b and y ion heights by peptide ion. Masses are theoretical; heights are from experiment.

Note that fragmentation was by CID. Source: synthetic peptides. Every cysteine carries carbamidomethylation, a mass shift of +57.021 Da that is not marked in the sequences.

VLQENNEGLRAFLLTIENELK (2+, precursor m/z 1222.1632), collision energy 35
BEGIN PEAKS
470.261:4 "b4"
503.282:26 "y4"
577.302:1 "b10(2+)"
584.304:2 "b5"
612.820:3 "b11(2+)"
632.325:24 "y5"
686.354:3 "b12(2+)"
698.347:3 "b6"
723.919:1 "y12(2+)"
742.896:5 "b13(2+)"
745.409:26 "y6"
780.461:2 "y13(2+)"
799.438:7 "b14(2+)"
808.972:5 "y14(2+)"
827.389:10 "b7"
846.457:49 "y7"
849.962:6 "b15(2+)"
873.493:3 "y15(2+)"
884.411:6 "b8"
906.504:4 "b16(2+)"
930.515:6 "y16(2+)"
959.541:31 "y8"
971.026:4 "b17(2+)"
987.536:57 "y17(2+)"
997.495:3 "b9"
1052.058:23 "y18(2+)"
1072.625:27 "y9"
1092.568:33 "b19(2+)"
1116.087:20 "y19(2+)"
1149.110:20 "b20(2+)"
1153.596:35 "b10"
1172.629:10 "y20(2+)"
1224.633:4 "b11"
1290.730:18 "y11"
1371.702:48 "b12"
1446.832:17 "y12"
1484.786:66 "b13"
1559.916:6 "y13"
1597.870:100 "b14"
1616.937:38 "y14"
1698.917:30 "b15"
1745.980:7 "y15"
1812.001:35 "b16"
1860.023:4 "y16"
1941.044:41 "b17"
1974.065:5 "y17"
END PEAKS

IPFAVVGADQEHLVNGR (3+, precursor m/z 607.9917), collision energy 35
BEGIN PEAKS
211.144:5 "b2"
346.183:5 "y3"
348.201:5 "y6(2+)"
358.213:5 "b3"
429.250:9 "b4"
445.252:11 "y4"
476.752:7 "y8(2+)"
528.318:14 "b5"
534.265:9 "y9(2+)"
558.336:14 "y5"
598.294:89 "y11(2+)"
627.386:9 "b6"
632.820:11 "b12(2+)"
647.829:55 "y12(2+)"
684.408:5 "b7"
689.362:7 "b13(2+)"
695.395:9 "y6"
697.363:59 "y13(2+)"
732.881:68 "y14(2+)"
738.896:5 "b14(2+)"
755.445:5 "b8"
795.917:5 "b15(2+)"
806.416:100 "y15(2+)"
824.437:7 "y7"
854.942:32 "y16(2+)"
870.472:5 "b9"
END PEAKS

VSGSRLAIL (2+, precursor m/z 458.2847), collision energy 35
BEGIN PEAKS
132.102:9 "y1"
187.108:15 "b2"
244.129:2 "b3"
245.186:29 "y2"
300.677:1 "b6(2+)"
316.223:3 "y3"
336.195:9 "b7(2+)"
365.235:4 "y7(2+)"
392.737:100 "b8(2+)"
408.751:7 "y8(2+)"
429.307:21 "y4"
487.262:6 "b5"
585.408:2 "y5"
600.346:8 "b6"
671.383:60 "b7"
672.440:22 "y6"
729.462:41 "y7"
784.468:82 "b8"
816.494:15 "y8"
END PEAKS

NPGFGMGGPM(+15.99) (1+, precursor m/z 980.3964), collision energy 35
BEGIN PEAKS
320.127:5 "y3"
377.149:10 "y4"
473.214:1 "b5"
508.189:7 "y5"
565.211:21 "y6"
604.255:13 "b6"
661.276:12 "b7"
712.279:15 "y7"
718.298:31 "b8"
769.301:60 "y8"
815.350:8 "b9"
866.354:100 "y9"
END PEAKS

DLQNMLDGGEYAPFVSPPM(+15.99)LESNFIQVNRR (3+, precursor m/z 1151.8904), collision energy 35
BEGIN PEAKS
393.241:2 "y6(2+)"
445.263:2 "y3"
471.220:2 "b4"
523.796:1 "y8(2+)"
567.312:4 "y9(2+)"
602.260:4 "b5"
631.834:2 "y10(2+)"
672.390:2 "y5"
688.376:2 "y11(2+)"
715.344:3 "b6"
785.474:1 "y6"
810.420:4 "y13(2+)"
830.371:3 "b7"
858.946:70 "y14(2+)"
887.393:4 "b8"
902.462:100 "y15(2+)"
932.542:2 "y7"
944.414:4 "b9"
951.996:10 "y16(2+)"
1025.531:5 "y17(2+)"
1046.585:4 "y8"
1074.057:100 "y18(2+)"
1109.576:37 "y19(2+)"
1133.617:11 "y9"
1191.107:23 "y20(2+)"
1236.520:7 "b11"
1255.628:7 "y21(2+)"
1262.660:3 "y10"
1284.139:6 "y22(2+)"
1307.557:22 "b12"
1312.650:23 "y23(2+)"
1370.163:27 "y24(2+)"
1375.744:3 "y11"
1404.610:3 "b13"
1426.705:21 "y25(2+)"
1492.226:4 "y26(2+)"
1522.779:1 "y12"
1549.247:5 "y27(2+)"
1551.678:3 "b14"
1613.276:1 "y28(2+)"
1619.832:2 "y13"
1640.276:2 "b29(2+)"
1650.747:14 "b15"
1737.779:7 "b16"
END PEAKS

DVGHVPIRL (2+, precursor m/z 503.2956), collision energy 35
BEGIN PEAKS
215.103:5 "b2"
249.674:8 "y4(2+)"
254.629:4 "b5(2+)"
272.124:3 "b3"
288.203:33 "y2"
359.698:1 "b7(2+)"
367.737:46 "y6(2+)"
396.248:88 "y7(2+)"
401.287:58 "y3"
409.183:87 "b4"
437.748:98 "b8(2+)"
445.782:66 "y8(2+)"
498.340:100 "y4"
508.251:38 "b5"
597.408:87 "y5"
605.304:23 "b6"
718.388:20 "b7"
734.467:6 "y6"
791.489:18 "y7"
874.489:3 "b8"
END PEAKS

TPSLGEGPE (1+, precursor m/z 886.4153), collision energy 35
BEGIN PEAKS
302.135:20 "y3"
399.224:8 "b4"
431.177:6 "y4"
456.245:15 "b5"
488.199:47 "y5"
585.288:100 "b6"
601.283:51 "y6"
642.309:79 "b7"
688.315:55 "y7"
739.362:18 "b8"
785.368:25 "y8"
END PEAKS

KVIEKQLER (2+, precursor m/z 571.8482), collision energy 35
BEGIN PEAKS
175.119:8 "y1"
228.171:5 "b2"
304.162:5 "y2"
337.203:4 "y5(2+)"
341.255:8 "b3"
401.725:3 "y6(2+)"
417.246:11 "y3"
458.267:56 "y7(2+)"
470.297:10 "b4"
507.801:100 "y8(2+)"
545.304:38 "y4"
598.392:12 "b5"
673.399:51 "y5"
726.451:3 "b6"
802.442:53 "y6"
839.535:3 "b7"
915.526:92 "y7"
968.578:15 "b8"
1014.594:21 "y8"
END PEAKS

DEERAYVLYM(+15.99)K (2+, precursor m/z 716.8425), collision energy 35
BEGIN PEAKS
245.077:2 "b2"
294.148:18 "y2"
374.119:1 "b3"
432.198:2 "b7(2+)"
457.212:30 "y3"
488.740:6 "b8(2+)"
530.221:21 "b4"
570.296:35 "y4"
594.808:100 "y9(2+)"
601.258:9 "b5"
643.790:3 "b10(2+)"
659.329:82 "y10(2+)"
669.364:12 "y5"
764.321:15 "b6"
832.427:5 "y6"
863.389:62 "b7"
903.464:6 "y7"
976.473:98 "b8"
1059.566:2 "y8"
1139.537:82 "b9"
1286.572:25 "b10"
END PEAKS

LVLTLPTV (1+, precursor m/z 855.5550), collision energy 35
BEGIN PEAKS
316.187:21 "y3"
326.244:2 "b3"
427.292:21 "b4"
429.271:8 "y4"
530.318:7 "y5"
540.376:100 "b5"
637.428:3 "b6"
643.403:7 "y6"
738.476:20 "b7"
742.471:1 "y7"
END PEAKS

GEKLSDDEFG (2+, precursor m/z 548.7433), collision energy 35
BEGIN PEAKS
187.071:3 "b2"
223.108:30 "y2"
315.166:9 "b3"
352.150:3 "y3"
373.172:4 "b7(2+)"
428.250:18 "b4"
437.693:3 "b8(2+)"
455.711:4 "y8(2+)"
467.177:9 "y4"
511.227:100 "b9(2+)"
515.282:25 "b5"
520.233:16 "y9(2+)"
582.204:10 "y5"
630.309:13 "b6"
669.236:16 "y6"
745.336:14 "b7"
782.320:19 "y7"
874.379:85 "b8"
910.415:11 "y8"
1021.447:1 "b9"
END PEAKS

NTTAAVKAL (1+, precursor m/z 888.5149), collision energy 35
BEGIN PEAKS
331.234:7 "y3"
388.183:2 "b4"
430.302:6 "y4"
459.220:10 "b5"
501.340:4 "y5"
558.288:40 "b6"
572.377:6 "y6"
673.424:8 "y7"
686.383:14 "b7"
757.420:100 "b8"
774.472:3 "y8"
END PEAKS